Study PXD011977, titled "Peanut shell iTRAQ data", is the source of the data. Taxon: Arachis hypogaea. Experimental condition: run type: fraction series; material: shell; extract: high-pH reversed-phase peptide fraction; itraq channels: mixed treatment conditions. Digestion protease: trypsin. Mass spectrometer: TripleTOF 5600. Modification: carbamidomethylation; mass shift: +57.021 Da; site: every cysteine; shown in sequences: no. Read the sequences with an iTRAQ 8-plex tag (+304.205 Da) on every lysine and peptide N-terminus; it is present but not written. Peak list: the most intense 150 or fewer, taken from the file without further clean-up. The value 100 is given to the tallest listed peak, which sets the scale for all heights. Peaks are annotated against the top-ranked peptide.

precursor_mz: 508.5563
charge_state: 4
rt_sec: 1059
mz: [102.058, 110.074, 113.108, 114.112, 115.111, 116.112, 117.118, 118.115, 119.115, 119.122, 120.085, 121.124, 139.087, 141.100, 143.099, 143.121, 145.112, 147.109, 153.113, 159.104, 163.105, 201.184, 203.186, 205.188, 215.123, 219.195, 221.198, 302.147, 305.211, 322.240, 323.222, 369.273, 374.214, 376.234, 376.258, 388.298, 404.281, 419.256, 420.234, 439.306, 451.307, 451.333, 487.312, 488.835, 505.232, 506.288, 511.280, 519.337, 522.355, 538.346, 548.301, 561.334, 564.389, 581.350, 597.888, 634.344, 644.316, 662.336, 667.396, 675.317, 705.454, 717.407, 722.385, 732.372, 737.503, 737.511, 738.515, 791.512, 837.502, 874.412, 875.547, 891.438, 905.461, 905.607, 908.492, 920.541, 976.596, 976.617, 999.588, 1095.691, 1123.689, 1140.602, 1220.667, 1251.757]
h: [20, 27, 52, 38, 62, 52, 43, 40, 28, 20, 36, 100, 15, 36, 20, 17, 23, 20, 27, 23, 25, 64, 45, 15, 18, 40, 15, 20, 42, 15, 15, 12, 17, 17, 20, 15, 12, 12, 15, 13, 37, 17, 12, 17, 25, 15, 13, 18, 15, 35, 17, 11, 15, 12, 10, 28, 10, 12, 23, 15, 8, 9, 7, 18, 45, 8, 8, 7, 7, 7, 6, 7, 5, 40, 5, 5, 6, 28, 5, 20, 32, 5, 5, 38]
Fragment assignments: y2 (538.346), y3 (667.396), y5 (837.502), y5 2+ (419.256), b1 (737.511), b3 (905.607), b4 2+ (488.835), b5 (1123.689), b6 2+ (597.888), b7 (1251.757), tag ion (305.211), reporter (113.108), reporter (114.112), reporter (115.111), reporter (116.112), reporter (117.118), reporter (118.115), reporter (119.115), reporter (119.122)
Likeliest peptide: KPAAFAGIESK
Chance of being right: 0.99
Lower-ranked matches: none
Elemental formula: C72[13C]21H155N22[15N]3O24
Mass error: -16.3 ppm
Matched intensity: 33%
Backbone bonds with an ion: 8 of 10
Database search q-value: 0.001
Measured neutral mass: 2030.196 Da
Order not shown by the fragments: P2-A3, S10-K11